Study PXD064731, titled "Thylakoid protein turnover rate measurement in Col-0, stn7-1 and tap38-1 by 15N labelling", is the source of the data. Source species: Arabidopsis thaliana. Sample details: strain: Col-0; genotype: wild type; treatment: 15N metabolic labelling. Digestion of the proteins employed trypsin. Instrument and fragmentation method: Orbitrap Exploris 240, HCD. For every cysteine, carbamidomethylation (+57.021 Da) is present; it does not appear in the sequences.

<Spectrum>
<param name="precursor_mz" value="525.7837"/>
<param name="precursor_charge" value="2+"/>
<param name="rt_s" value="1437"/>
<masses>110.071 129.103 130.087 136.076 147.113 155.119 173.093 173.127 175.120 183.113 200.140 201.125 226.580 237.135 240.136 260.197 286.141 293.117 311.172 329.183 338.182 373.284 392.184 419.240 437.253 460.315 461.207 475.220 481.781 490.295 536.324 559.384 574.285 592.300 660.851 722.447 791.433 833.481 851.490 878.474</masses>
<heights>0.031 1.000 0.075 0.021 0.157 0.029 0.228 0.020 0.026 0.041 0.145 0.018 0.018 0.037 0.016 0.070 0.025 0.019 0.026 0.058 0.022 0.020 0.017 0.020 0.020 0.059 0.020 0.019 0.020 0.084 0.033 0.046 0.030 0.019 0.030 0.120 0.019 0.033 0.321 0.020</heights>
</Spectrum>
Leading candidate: VHTVVLNDPG
Assignment confidence: likely
What each peak is: 110.071: imm. H, 173.093: y2, 237.135: b2, 338.182: b3, 419.240: b4-H2O, 437.253: b4, 536.324: b5, 878.474: b8